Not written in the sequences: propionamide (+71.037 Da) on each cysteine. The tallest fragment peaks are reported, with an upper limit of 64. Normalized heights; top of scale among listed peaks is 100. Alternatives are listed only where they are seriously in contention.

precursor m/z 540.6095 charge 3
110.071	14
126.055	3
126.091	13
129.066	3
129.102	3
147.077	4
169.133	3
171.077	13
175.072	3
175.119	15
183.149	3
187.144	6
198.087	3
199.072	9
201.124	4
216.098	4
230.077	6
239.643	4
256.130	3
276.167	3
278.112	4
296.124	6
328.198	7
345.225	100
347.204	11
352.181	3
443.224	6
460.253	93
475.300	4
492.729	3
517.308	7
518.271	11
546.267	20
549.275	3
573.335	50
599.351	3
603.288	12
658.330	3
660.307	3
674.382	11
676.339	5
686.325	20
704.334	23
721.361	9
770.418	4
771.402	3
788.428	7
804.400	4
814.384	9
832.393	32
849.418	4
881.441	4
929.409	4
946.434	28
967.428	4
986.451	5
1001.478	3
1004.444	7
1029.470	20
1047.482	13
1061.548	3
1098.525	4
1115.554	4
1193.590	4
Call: EVVCTTQN[Deamidated]TPTVKK (confidence 45%) or QVNYEVDRRFHR via the M+1 peak (confidence 15%) or EVVCTTQNTPTVKK via the M+1 peak (confidence 5%)
Labelled peaks, taking the likeliest candidate: {"b5": 603.288, "b6": 704.334, "b7": 832.393, "y1-H2O": 129.102, "b6-H2O": 686.325, "b7-H2O": 814.384, "b8-H2O": 929.409, "a2": 201.124, "a6": 676.339, "a7": 804.400}

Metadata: The specimen is from Homo sapiens. Sample details: strain: HEK293T; material: cell lysate pulldown; extract: neutravidin affinity pulldown. Proteolysis: trypsin. The mass spectrometer used for acquisition was Orbitrap Exploris 480. Fragment m/z values are singly charged equivalents where a charge could be assigned, and as recorded otherwise.